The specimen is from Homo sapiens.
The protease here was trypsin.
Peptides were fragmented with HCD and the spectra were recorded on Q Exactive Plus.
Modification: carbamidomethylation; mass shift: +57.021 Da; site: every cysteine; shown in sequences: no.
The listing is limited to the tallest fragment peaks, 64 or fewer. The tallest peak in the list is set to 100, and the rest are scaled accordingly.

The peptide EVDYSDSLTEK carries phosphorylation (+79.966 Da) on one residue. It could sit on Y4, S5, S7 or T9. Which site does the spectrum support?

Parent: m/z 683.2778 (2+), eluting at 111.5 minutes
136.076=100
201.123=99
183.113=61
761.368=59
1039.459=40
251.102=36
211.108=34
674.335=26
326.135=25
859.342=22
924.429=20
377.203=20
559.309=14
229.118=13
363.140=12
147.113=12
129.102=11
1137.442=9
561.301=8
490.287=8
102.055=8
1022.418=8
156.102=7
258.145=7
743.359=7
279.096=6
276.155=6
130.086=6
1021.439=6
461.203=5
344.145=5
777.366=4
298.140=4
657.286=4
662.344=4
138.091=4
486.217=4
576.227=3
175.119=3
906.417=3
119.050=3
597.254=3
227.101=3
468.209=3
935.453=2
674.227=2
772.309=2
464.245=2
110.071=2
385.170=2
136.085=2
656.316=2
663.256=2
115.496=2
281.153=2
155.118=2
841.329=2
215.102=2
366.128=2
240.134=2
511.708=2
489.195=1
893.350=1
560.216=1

Site = S7; peptide = EVDYSDS[Phospho]LTEK. The evidence from y5 at 657.286 and y6 at 772.309 fits S7 and not S5. The fragment evidence, y3 at 377.203 and y4 at 490.287, agrees with S7 but not with T9. When tested against y5 at 657.286, y6 at 772.309 and y7 at 859.342, the placement at S7 holds and the placement at Y4 does not.

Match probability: 99%
Labelled peaks: 147.113 is y1, 276.155 is y2, 377.203 is y3, 490.287 is y4, 657.286 is y5, 772.309 is y6, 859.342 is y7, 1022.418 is y8, 511.708 is y8 2+, 1137.442 is y9, 229.118 is b2, 344.145 is b3, 129.102 is y1-H2O, 130.086 is y1-NH3, 258.145 is y2-H2O, 559.309 is y5-H3PO4, 674.335 is y6-H3PO4, 761.368 is y7-H3PO4, 841.329 is y7-H2O, 924.429 is y8-H3PO4, 1039.459 is y9-H3PO4, 560.216 is y9-H2O 2+, 211.108 is b2-H2O, 326.135 is b3-H2O, 489.195 is b4-H2O, 576.227 is b5-H2O, 102.055 is a1, 201.123 is a2, 215.102 is int(VD), 251.102 is int(YS), 279.096 is int(DY), 366.128 is int(DYS), 136.076 is Imm-Y